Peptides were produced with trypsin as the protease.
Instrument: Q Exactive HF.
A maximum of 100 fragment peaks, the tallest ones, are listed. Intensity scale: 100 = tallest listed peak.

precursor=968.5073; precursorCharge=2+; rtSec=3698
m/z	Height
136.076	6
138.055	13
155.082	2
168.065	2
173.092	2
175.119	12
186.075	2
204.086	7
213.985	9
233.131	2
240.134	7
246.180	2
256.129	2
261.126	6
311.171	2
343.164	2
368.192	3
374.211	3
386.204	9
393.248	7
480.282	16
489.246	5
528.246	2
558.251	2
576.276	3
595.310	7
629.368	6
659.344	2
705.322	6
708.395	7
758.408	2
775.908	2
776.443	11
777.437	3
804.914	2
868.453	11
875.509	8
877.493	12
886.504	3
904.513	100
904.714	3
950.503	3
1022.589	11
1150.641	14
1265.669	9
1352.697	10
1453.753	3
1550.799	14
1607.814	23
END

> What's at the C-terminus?
Arginine, R.

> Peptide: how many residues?
Number of residues: 17.

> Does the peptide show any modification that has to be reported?
The answer is no.

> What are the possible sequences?
AEKGPTSDQFVFNQVIR 90%

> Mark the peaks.
1607.814 -> y14+ | 1550.799 -> y13+ | 1150.641 -> y9+ | 175.119 -> y1+ | 868.453 -> y15++ | 776.443 -> y6+ | 1022.589 -> y8+ | 1352.697 -> y11+ | 386.204 -> b4+ | 1265.669 -> y10+ | 875.509 -> y7+ | 629.368 -> y5+ | 489.246 -> internal VFNQ | 1453.753 -> y12+ | 368.192 -> b4-H2O+ | 311.171 -> b3-H2O+ | 343.164 -> internal GPTS | 775.908 -> y13++ | 256.129 -> internal GPT | 173.092 -> a2+

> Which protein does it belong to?
C-type lectin domain-containing protein (DPMN_100969, A0A9D4R7X0), residues 80 to 96.

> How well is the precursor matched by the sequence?
The theoretical m/z is 968.4998, which gives an error of +7.8 ppm.